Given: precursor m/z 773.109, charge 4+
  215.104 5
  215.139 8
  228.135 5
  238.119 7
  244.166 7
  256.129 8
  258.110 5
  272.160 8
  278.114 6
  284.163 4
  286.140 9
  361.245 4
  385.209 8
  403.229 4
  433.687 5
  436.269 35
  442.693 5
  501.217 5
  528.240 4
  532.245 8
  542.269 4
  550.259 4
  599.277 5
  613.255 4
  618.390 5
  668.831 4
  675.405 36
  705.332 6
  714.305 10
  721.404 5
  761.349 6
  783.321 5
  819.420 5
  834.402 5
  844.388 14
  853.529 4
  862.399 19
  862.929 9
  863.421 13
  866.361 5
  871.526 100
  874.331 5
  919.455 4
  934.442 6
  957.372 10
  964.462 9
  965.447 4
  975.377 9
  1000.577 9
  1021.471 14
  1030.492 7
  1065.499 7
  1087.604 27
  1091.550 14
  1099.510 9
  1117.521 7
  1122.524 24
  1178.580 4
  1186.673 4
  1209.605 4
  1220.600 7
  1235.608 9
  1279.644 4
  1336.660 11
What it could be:
1. TPQNSADC(+57.02)TYNLSSTLTLTSTQYNSH(+57.02)K (likely, 70%)
Peak identities: 528.240 [b5]; 542.269 [y4]; 599.277 [b6]; 613.255 [int. PQNSAD]; 668.831 [y11 2+]; 705.332 [y5]; 714.305 [b7]; 819.420 [y14 2+]; 862.929 [y15 2+]; 874.331 [b8]; 919.455 [y16 2+]; 934.442 [y7]; 957.372 [b9-H2O]; 975.377 [b9]; 1021.471 [y8]; 1122.524 [y9]; 1235.608 [y10]; 1336.660 [y11]

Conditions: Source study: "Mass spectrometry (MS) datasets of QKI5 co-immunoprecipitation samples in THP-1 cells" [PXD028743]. Taxon: Homo sapiens. Recorded for this sample: strain: THP-1; material: nuclear lysate; treatment: anti-QKI5 immunoprecipitation. Protease for the digest: trypsin. The instrument in this experiment was Q Exactive; ions were fragmented by HCD.